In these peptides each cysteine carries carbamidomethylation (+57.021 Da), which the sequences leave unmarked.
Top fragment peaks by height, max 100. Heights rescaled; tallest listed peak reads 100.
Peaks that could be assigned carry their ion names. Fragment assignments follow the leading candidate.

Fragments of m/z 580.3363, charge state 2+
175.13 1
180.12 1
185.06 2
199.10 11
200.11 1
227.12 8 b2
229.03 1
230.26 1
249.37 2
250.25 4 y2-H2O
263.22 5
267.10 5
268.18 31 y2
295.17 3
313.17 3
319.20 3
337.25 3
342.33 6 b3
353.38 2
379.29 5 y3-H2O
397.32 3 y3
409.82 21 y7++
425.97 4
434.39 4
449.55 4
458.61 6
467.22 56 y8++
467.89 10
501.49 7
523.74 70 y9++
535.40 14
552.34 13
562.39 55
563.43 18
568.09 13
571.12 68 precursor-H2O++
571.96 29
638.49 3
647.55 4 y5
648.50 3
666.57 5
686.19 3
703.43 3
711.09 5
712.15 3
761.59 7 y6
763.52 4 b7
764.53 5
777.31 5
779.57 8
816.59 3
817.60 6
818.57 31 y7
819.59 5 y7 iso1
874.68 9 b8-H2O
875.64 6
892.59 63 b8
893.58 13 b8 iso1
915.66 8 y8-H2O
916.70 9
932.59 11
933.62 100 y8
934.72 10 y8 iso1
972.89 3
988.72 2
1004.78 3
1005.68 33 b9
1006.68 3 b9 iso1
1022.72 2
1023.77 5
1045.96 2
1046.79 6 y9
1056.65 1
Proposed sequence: ILDGNNK(+8.01)EIK(+8.01)
Match confidence: 99%
Mods: a heavy SILAC label on K7 and a heavy SILAC label on K10 | Elemental formula: C37[13C]12H86N10[15N]4O17 | Explained intensity: 64% | Backbone bonds with an ion: 8 of 9 | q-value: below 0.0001 | Species: Staphylococcus aureus | Stretches of unproven order: N6-K7

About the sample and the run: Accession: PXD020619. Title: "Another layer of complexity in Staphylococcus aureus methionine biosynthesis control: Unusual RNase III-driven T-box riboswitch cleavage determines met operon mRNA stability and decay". This one is from Staphylococcus aureus subsp. aureus str. Newman. The proteins underwent trypsin digestion. Fragment tolerance: 0.5 m/z.